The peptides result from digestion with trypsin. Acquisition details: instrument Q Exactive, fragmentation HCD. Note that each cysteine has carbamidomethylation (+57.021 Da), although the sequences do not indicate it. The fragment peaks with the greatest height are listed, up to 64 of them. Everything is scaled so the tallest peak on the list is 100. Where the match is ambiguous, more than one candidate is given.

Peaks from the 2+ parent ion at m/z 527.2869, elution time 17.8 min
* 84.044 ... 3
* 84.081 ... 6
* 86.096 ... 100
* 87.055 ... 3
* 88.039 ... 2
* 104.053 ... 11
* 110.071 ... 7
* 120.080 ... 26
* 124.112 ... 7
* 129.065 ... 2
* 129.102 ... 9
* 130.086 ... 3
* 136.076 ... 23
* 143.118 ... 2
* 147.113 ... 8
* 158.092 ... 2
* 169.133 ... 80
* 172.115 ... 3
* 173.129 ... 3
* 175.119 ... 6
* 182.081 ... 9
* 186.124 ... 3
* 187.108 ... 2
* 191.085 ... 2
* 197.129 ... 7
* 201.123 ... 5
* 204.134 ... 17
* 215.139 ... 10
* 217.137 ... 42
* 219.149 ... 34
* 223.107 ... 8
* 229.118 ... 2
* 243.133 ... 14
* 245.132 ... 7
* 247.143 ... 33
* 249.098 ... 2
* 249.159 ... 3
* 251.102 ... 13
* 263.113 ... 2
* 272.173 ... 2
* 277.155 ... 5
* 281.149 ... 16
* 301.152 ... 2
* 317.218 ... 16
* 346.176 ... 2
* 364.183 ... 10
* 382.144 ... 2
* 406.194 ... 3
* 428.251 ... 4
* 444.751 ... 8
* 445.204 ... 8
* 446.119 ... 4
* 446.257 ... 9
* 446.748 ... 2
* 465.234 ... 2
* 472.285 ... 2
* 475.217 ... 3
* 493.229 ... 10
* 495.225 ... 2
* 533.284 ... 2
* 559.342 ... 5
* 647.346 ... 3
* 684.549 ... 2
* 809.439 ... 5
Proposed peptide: IMSYLEIGK, very high, 99%
Modified residues: none
Formula: C48H80N10O14S
Calculated mass: 1052.5576 Da
Precursor error: +1.5 ppm
Bond coverage: 6 of 8
Observed mass: 1052.559 Da
Annotation:
* 84.044 ... 3 = E-H2O immonium
* 84.081 ... 6 = K-NH3 immonium
* 86.096 ... 100 = L/I immonium
* 87.055 ... 3 = ?
* 88.039 ... 2 = ?
* 104.053 ... 11 = M immonium
* 110.071 ... 7 = ?
* 120.080 ... 26 = ?
* 124.112 ... 7 = ?
* 129.065 ... 2 = ?
* 129.102 ... 9 = y1-H2O
* 130.086 ... 3 = y1-NH3
* 136.076 ... 23 = Y immonium
* 143.118 ... 2 = ?
* 147.113 ... 8 = y1
* 158.092 ... 2 = ?
* 169.133 ... 80 = ?
* 172.115 ... 3 = ?
* 173.129 ... 3 = ?
* 175.119 ... 6 = ?
* 182.081 ... 9 = ?
* 186.124 ... 3 = y2-H2O
* 187.108 ... 2 = y2-NH3
* 191.085 ... 2 = ?
* 197.129 ... 7 = ?
* 201.123 ... 5 = ?
* 204.134 ... 17 = y2
* 215.139 ... 10 = ?
* 217.137 ... 42 = a2
* 219.149 ... 34 = ?
* 223.107 ... 8 = ?
* 229.118 ... 2 = ?
* 243.133 ... 14 = ?
* 245.132 ... 7 = b2
* 247.143 ... 33 = ?
* 249.098 ... 2 = ?
* 249.159 ... 3 = ?
* 251.102 ... 13 = ?
* 263.113 ... 2 = ?
* 272.173 ... 2 = ?
* 277.155 ... 5 = ?
* 281.149 ... 16 = ?
* 301.152 ... 2 = ?
* 317.218 ... 16 = y3
* 346.176 ... 2 = internal-SYL-H2O
* 364.183 ... 10 = internal-SYL
* 382.144 ... 2 = internal-MSY
* 406.194 ... 3 = internal-YLE
* 428.251 ... 4 = y4-H2O
* 444.751 ... 8 = ?
* 445.204 ... 8 = ?
* 446.119 ... 4 = ?
* 446.257 ... 9 = y4
* 446.748 ... 2 = ?
* 465.234 ... 2 = ?
* 472.285 ... 2 = ?
* 475.217 ... 3 = ?
* 493.229 ... 10 = internal-SYLE
* 495.225 ... 2 = b4
* 533.284 ... 2 = ?
* 559.342 ... 5 = y5
* 647.346 ... 3 = ?
* 684.549 ... 2 = ?
* 809.439 ... 5 = y7